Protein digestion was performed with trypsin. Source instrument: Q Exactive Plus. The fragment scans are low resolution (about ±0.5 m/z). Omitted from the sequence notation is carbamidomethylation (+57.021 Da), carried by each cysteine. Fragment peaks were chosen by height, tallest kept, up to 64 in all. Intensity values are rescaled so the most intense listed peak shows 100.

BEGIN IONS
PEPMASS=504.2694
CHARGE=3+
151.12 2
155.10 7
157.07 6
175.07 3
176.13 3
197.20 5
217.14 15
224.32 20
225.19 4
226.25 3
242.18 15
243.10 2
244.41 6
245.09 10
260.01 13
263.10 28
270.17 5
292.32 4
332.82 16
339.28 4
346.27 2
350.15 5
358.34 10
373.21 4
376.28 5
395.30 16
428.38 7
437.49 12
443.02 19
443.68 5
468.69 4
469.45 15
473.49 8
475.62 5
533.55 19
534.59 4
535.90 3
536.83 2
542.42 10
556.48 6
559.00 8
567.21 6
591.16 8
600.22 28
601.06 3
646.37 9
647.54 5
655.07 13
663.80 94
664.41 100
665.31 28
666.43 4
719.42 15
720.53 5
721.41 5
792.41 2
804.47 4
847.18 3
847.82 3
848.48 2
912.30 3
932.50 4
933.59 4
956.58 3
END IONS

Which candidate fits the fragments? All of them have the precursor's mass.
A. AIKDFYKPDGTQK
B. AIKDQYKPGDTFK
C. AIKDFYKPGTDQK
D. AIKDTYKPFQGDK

Answer: B
Number of matched b and y ions: 9 for A, 14 for B, 7 for C and 8 for D.

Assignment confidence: 99%
Peak labels:
m/z 332.82: y6++
m/z 395.30: y3
m/z 428.38: b4
m/z 443.02: y11+++
m/z 469.45: y8-H2O++
m/z 533.55: y9-H2O++
m/z 542.42: y9++
m/z 556.48: b5
m/z 559.00: b10++
m/z 567.21: y5
m/z 600.22: y10++ or b11-H2O++
m/z 646.37: y6-H2O
m/z 647.54: y6-H2O iso1
m/z 655.07: y11-H2O++
m/z 663.80: y11++
m/z 664.41: y6
m/z 665.31: y6 iso1
m/z 719.42: b6
m/z 792.41: y7